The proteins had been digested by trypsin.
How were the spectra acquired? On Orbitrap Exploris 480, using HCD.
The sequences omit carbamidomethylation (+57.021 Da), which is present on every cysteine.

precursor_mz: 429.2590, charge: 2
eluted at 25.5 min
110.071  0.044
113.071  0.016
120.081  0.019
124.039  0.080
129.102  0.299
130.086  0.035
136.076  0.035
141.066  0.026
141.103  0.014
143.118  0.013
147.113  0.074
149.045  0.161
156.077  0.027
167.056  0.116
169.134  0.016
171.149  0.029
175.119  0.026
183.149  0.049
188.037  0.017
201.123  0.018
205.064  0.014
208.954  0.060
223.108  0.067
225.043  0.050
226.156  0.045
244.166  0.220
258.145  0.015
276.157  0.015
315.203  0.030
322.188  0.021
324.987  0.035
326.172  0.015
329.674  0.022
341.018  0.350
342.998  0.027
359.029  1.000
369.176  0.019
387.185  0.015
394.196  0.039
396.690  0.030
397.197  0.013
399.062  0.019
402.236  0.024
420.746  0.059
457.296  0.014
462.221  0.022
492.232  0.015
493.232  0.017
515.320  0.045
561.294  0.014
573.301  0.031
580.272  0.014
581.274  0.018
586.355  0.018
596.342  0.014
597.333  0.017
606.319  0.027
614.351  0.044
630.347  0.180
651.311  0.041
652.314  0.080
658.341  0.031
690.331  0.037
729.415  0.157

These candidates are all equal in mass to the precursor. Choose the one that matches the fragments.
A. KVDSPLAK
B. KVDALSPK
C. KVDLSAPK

C; KVDLSAPK. A count of matched b and y ions gives 4 for A, 6 for B and 8 for C.

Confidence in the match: 0.99
Fragment ions: 147.113 is y1; 244.166 is y2; 315.203 is y3; 402.236 is y4; 515.320 is y5; 630.347 is y6; 729.415 is y7; 614.351 is b6; 129.102 is y1-H2O; 130.086 is y1-NH3; 226.156 is y2-H2O; 326.172 is b3-NH3; 596.342 is b6-H2O; 586.355 is a6; 420.746 is parent-NH3²⁺; 387.185 is DLSA internal